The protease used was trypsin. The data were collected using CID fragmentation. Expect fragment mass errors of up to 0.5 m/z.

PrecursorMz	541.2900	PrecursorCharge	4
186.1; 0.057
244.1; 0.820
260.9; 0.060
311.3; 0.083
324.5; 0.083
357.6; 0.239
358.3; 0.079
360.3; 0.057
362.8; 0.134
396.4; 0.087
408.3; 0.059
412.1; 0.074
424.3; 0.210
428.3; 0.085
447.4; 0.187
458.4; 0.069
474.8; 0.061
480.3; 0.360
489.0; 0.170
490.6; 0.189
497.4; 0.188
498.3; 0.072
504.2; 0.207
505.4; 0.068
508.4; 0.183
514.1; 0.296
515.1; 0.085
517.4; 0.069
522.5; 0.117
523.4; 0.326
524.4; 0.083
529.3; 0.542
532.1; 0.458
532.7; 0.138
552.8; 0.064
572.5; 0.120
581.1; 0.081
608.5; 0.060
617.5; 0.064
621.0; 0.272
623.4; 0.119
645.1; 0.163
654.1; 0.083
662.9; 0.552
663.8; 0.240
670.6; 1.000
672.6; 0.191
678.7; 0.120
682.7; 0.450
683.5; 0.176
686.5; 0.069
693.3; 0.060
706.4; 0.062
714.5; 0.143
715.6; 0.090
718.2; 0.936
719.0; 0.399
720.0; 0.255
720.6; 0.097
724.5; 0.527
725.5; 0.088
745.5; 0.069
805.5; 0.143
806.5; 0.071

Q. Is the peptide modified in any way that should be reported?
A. None.

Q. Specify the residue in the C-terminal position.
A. R (arginine).

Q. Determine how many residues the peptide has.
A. Residue count: 19.

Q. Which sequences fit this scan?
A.
* IVEKQKETGLNVVTDGEFR 0.99

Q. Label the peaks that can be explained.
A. 508.4 [y4] | 623.4 [y5] | 724.5 [y6] | 362.8 [y6²⁺] | 522.5 [y14³⁺] | 428.3 [b7²⁺] | 621.0 [b11²⁺] | 670.6 [b12²⁺] | 480.3 [b13³⁺] | 706.4 [y6-H2O] | 805.5 [y7-H2O] | 725.5 [y6 M+1] | 806.5 [y7-H2O M+1]

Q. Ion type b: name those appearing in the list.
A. b7, b11, b12 and b13.

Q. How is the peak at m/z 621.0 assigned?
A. m/z 621.0, ion b11²⁺, the first 11 residues (IVEKQKETGLN), charge 2+.

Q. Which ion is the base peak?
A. m/z 670.6 is due to b12²⁺, that is, the first 12 residues (IVEKQKETGLNV), charge 2+.